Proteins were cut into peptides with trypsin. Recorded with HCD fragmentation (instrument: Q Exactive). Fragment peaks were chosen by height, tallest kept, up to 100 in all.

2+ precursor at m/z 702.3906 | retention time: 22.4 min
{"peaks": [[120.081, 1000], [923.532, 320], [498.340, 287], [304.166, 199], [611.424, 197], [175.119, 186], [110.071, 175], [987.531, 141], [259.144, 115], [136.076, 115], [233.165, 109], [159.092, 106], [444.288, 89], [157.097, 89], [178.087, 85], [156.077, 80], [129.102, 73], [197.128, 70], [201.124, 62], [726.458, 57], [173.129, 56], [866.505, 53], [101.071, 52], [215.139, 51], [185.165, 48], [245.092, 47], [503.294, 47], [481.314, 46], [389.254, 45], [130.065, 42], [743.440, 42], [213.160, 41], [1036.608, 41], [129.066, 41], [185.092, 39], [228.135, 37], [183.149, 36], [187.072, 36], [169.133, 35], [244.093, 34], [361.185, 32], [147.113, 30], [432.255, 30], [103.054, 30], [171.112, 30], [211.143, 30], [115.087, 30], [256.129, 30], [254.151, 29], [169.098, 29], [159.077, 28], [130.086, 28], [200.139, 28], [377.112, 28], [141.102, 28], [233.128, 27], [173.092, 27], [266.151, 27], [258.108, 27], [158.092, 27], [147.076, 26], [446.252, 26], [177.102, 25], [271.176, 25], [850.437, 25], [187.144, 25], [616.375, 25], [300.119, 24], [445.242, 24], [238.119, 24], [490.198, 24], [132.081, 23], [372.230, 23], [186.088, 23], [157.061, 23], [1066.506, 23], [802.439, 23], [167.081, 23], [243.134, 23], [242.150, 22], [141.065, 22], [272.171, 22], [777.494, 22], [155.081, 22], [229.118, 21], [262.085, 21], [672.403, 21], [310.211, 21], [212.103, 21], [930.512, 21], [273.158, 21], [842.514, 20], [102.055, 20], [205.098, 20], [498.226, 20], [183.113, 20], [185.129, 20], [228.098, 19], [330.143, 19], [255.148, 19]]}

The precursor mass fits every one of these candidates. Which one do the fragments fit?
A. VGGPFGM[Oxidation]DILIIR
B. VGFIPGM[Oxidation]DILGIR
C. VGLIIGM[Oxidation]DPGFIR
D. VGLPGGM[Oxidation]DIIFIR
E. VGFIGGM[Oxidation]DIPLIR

Answer: E

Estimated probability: 99%
Peak annotations: 120.081 = immonium F; 923.532 = y9-CH4SO; 498.340 = y4; 304.166 = b3; 611.424 = y5; 175.119 = y1; 987.531 = y9; 157.097 = b2; 129.102 = a2; 726.458 = y6; 866.505 = y8-CH4SO; 481.314 = y4-NH3; 228.135 = int. IGG; 377.112 = int. GGM[Oxidation]D; 158.092 = y1-NH3; 271.176 = y2-NH3; 262.085 = int. GGM[Oxidation]; 930.512 = y8